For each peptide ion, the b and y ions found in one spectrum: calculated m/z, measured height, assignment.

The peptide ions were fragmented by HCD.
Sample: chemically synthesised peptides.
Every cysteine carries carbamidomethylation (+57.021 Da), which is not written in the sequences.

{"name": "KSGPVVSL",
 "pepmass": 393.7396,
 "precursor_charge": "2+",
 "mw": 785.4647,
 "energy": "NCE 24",
 "Mz": [132.102,216.134,219.134,235.142,273.156,284.676,318.202,328.192,469.277,568.345,571.345,655.377],
 "RelativeIntensity": [410,20,975,11,13,30,51,52,354,999,10,445],
 "ion": ["y1","b2","y2","b5(2+)","b3","b6(2+)","y3","b7(2+)","b5","b6","y6","b7"]}

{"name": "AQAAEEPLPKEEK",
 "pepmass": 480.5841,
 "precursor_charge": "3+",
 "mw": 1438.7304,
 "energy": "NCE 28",
 "Mz": [147.113,200.103,271.140,276.155,315.676,342.177,405.198,420.745,471.220,485.266,533.293,549.787,585.306,600.262,620.825,630.346,684.854,697.315,743.430,840.483,969.525,1098.568,1169.605],
 "RelativeIntensity": [45,568,120,116,56,10,21,230,8,65,21,179,348,32,999,440,4,5,36,685,85,47,3],
 "ion": ["y1","b2","b3","y2","y5(2+)","b4","y3","y7(2+)","b5","y8(2+)","y4","y9(2+)","y10(2+)","b6","y11(2+)","y5","y12(2+)","b7","y6","y7","y8","y9","y10"]}

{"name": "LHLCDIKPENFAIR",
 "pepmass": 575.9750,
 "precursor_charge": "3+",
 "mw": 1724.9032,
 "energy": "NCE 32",
 "Mz": [175.119,251.150,288.203,359.240,364.234,423.727,487.775,489.266,506.309,524.265,544.317,601.830,620.352,639.292,681.845,684.342,719.861,738.387,749.394,752.376,776.403,806.917,846.447,880.471,974.542,1087.626,1202.653],
 "RelativeIntensity": [182,644,26,49,181,359,121,9,53,28,83,32,175,216,273,12,10,402,140,109,6,54,999,24,105,28,35],
 "ion": ["y1","b2","y2","y3","b3","y7(2+)","y8(2+)","b8(2+)","y4","b4","y9(2+)","y10(2+)","y5","b5","y11(2+)","b11(2+)","b12(2+)","y12(2+)","y6","b6","b13(2+)","y13(2+)","y7","b7","y8","y9","y10"]}

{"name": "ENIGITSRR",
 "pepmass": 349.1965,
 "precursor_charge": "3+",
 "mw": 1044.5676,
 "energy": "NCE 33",
 "Mz": [175.119,209.630,244.093,260.154,316.696,345.206,401.748,418.252,458.770,519.300,689.405],
 "RelativeIntensity": [486,34,34,215,200,999,245,53,50,120,47],
 "ion": ["y1","y3(2+)","b2","y4(2+)","y5(2+)","y6(2+)","y7(2+)","y3","y8(2+)","y4","y6"]}

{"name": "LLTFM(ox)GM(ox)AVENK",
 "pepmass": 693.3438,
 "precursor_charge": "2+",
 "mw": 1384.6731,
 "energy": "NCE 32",
 "Mz": [147.113,227.175,261.156,328.223,390.198,456.202,489.267,529.736,560.304,580.260,622.327,636.802,707.339,764.361,911.396,1058.464,1159.512,1272.596],
 "RelativeIntensity": [190,999,550,328,392,191,220,292,233,127,44,44,115,814,623,316,530,34],
 "ion": ["y1","b2","y2","b3","y3","y8(2+)","y4","y9(2+)","y5","y10(2+)","b5","y11(2+)","y6","y7","y8","y9","y10","y11"]}

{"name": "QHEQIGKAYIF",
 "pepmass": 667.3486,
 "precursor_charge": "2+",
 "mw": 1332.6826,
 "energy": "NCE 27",
 "Mz": [166.086,266.125,279.170,395.167,446.735,523.226,528.267,584.809,603.319,636.310,693.331,698.387,811.471,821.426,892.464,1055.527,1068.572],
 "RelativeIntensity": [999,401,947,296,241,282,596,699,974,523,224,722,225,187,180,548,672],
 "ion": ["y1","b2","y2","b3","b8(2+)","b4","b9(2+)","b10(2+)","y10(2+)","b5","b6","y6","y7","b7","b8","b9","y9"]}

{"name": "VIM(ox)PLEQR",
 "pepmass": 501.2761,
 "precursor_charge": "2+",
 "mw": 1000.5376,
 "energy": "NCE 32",
 "Mz": [175.119,213.160,273.156,303.178,321.682,360.195,395.200,432.220,451.742,545.304,642.357,699.375,789.392,902.476],
 "RelativeIntensity": [45,253,2,122,47,120,171,56,14,47,999,4,285,11],
 "ion": ["y1","b2","y4(2+)","y2","y5(2+)","b3","y6(2+)","y3","y7(2+)","y4","y5","b6","y6","y7"]}

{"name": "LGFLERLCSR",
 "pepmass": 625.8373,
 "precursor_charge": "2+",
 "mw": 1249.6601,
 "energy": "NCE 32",
 "Mz": [171.113,175.119,262.151,318.181,346.187,422.182,431.265,467.250,535.266,540.785,560.308,569.295,716.409,989.524,1076.556,1137.583],
 "RelativeIntensity": [226,859,201,731,999,257,66,89,486,203,155,379,219,160,329,115],
 "ion": ["b2","y1","y2","b3","y5(2+)","y3","b4","y7(2+)","y4","y8(2+)","b5","y9(2+)","b6","b8","b9","y9"]}

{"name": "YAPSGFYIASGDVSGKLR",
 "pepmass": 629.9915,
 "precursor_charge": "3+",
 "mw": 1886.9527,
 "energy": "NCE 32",
 "Mz": [175.119,235.108,280.679,288.203,330.214,387.727,416.238,416.298,459.754,473.319,495.272,551.814,560.352,623.282,633.346,659.420,706.880,735.391,774.447,778.907,827.433,831.468,862.952,918.500,989.537,1102.621,1265.685],
 "RelativeIntensity": [113,331,109,76,139,27,108,21,320,224,281,172,572,37,281,284,65,276,130,516,773,394,39,757,999,326,149],
 "ion": ["y1","b2","y5(2+)","y2","y6(2+)","y7(2+)","y8(2+)","y3","y9(2+)","y4","y10(2+)","y11(2+)","y5","b6","y12(2+)","y6","y13(2+)","y14(2+)","y7","y15(2+)","y16(2+)","y8","y17(2+)","y9","y10","y11","y12"]}

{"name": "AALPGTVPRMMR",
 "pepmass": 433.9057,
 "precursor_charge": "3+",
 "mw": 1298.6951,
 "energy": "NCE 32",
 "Mz": [143.081,175.119,256.166,297.154,306.159,345.681,395.215,437.200,445.739,474.249,497.779,522.776,579.318,614.836,690.354,789.422,947.491,1044.544],
 "RelativeIntensity": [74,195,20,3,5,28,18,8,44,270,3,999,91,24,20,27,7,4],
 "ion": ["b2","y1","b3","y4(2+)","y2","y5(2+)","y6(2+)","y3","y7(2+)","y8(2+)","b10(2+)","y9(2+)","y10(2+)","y11(2+)","y5","y6","y8","y9"]}

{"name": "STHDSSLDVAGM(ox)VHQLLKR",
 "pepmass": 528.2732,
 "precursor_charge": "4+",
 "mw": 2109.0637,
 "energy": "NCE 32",
 "Mz": [175.119,303.214,326.146,329.224,364.664,366.546,390.225,397.753,416.298,422.178,423.248,441.173,447.288,471.712,520.805,529.382,549.316,584.835,615.237,634.369,657.441,691.882,727.322,728.321,794.500,843.348,893.568,942.416],
 "RelativeIntensity": [79,25,29,10,38,10,64,48,19,140,29,50,37,22,55,24,578,999,157,243,50,304,121,99,72,386,17,44],
 "ion": ["y1","y2","b3","y5(2+)","b7(2+)","y9(3+)","y10(3+)","y6(2+)","y3","b8(2+)","y11(3+)","b4","y7(2+)","b9(2+)","y8(2+)","y4","y9(2+)","y10(2+)","b6","y11(2+)","y5","y12(2+)","b14(2+)","b7","y6","b8","y7","b9"]}

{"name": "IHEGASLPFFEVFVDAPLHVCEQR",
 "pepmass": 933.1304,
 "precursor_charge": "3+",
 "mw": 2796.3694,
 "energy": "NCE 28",
 "Mz": [175.119,251.150,303.178,380.193,437.214,508.251,519.761,555.280,592.251,595.283,614.803,664.338,708.367,735.862,785.396,952.489,1038.515,1045.512,1099.557,1109.552,1209.599,1224.579,1228.600,1323.647,1470.716],
 "RelativeIntensity": [170,999,118,525,75,200,241,436,190,214,127,133,418,170,110,125,461,345,123,183,161,334,170,176,164],
 "ion": ["y1","b2","y2","b3","b4","b5","y8(2+)","y9(2+)","y4","b6","b11(2+)","b12(2+)","b7","y12(2+)","y13(2+)","b9","y8","y17(2+)","b10","y9","y21(2+)","y10","b11","y11","y12"]}

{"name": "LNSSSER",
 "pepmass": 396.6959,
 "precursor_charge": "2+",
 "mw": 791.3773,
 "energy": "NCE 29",
 "Mz": [175.119,228.134,304.162,391.194,478.226,565.258,679.301],
 "RelativeIntensity": [272,200,23,206,211,999,763],
 "ion": ["y1","b2","y2","y3","y4","y5","y6"]}

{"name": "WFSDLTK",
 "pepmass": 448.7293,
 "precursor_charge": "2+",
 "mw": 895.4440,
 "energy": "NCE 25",
 "Mz": [147.113,248.160,334.155,361.245,421.187,476.271,563.304,710.372],
 "RelativeIntensity": [154,148,81,146,6,97,950,999],
 "ion": ["y1","y2","b2","y3","b3","y4","y5","y6"]}